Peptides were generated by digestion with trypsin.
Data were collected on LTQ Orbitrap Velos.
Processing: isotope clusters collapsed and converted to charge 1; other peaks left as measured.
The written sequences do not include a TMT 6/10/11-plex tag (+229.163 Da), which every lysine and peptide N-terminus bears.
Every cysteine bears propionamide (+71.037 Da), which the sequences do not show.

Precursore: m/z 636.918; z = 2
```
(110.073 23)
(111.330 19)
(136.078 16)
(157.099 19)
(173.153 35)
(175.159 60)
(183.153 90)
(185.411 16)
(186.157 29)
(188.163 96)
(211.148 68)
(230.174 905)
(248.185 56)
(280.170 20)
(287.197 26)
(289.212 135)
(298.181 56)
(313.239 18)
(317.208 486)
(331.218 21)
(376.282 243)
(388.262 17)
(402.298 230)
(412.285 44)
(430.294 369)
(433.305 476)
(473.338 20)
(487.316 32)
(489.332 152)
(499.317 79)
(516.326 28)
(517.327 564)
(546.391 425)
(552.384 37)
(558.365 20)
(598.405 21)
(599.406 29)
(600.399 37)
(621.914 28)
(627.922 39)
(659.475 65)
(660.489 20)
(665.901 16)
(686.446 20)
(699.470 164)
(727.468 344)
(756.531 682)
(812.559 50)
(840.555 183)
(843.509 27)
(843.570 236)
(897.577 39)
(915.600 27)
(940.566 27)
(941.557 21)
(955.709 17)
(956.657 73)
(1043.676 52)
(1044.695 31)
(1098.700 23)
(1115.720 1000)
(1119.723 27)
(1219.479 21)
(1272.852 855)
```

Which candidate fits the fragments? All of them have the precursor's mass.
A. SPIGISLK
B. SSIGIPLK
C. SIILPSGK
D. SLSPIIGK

The answer is SLSPIIGK, option D.

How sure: high, 99%
Fragment annotation: 183.153 -> int(PI-CO), 211.148 -> int(PI), 230.174 -> intact tag, 280.170 -> int(LSP-H2O), 289.212 -> a1, 298.181 -> int(LSP), 317.208 -> b1, 376.282 -> y1, 402.298 -> a2, 412.285 -> b2-H2O, 430.294 -> b2, 433.305 -> y2, 489.332 -> a3, 499.317 -> b3-H2O, 517.327 -> b3, 546.391 -> y3, 627.922 -> precursor-H2O(2+), 659.475 -> y4, 699.470 -> a5, 727.468 -> b5, 756.531 -> y5, 812.559 -> a6, 840.555 -> b6, 843.570 -> y6, 897.577 -> b7, 956.657 -> y7, 1272.852 -> precursor